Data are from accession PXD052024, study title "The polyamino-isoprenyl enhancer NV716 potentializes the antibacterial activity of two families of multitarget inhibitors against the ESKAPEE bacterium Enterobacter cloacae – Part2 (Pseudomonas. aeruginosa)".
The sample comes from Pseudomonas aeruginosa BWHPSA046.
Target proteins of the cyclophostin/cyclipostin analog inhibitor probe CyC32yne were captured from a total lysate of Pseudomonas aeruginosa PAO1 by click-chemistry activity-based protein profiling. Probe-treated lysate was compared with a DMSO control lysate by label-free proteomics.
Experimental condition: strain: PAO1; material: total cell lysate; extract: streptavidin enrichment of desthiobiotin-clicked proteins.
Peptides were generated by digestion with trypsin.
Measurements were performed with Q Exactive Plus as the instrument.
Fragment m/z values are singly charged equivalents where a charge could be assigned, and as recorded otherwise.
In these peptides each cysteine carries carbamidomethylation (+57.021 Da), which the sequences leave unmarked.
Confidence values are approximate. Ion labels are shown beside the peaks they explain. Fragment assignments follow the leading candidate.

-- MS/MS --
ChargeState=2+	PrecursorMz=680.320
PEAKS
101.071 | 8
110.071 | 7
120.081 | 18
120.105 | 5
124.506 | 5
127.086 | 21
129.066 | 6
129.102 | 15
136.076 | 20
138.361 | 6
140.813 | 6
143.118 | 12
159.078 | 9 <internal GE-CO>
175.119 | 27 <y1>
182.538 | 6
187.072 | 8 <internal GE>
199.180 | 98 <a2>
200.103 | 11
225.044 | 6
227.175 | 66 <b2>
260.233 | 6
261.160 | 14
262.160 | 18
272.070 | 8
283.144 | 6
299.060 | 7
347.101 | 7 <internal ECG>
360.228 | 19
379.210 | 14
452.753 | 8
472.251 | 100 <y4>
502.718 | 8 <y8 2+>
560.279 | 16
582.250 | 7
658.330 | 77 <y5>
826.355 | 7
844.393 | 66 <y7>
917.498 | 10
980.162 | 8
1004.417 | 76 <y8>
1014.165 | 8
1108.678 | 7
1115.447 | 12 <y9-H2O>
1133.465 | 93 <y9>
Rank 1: LLECGEWPAER
Confidence: almost certain, 99%
PTMs: only the fixed ones | Formula: C59H90N16O19S | Calculated monoisotopic mass: 1358.6289 Da | Explained intensity: 67% | Protein: Bifunctional purine biosynthesis protein PurH (purH, Q9HUV9) | Location: 369-379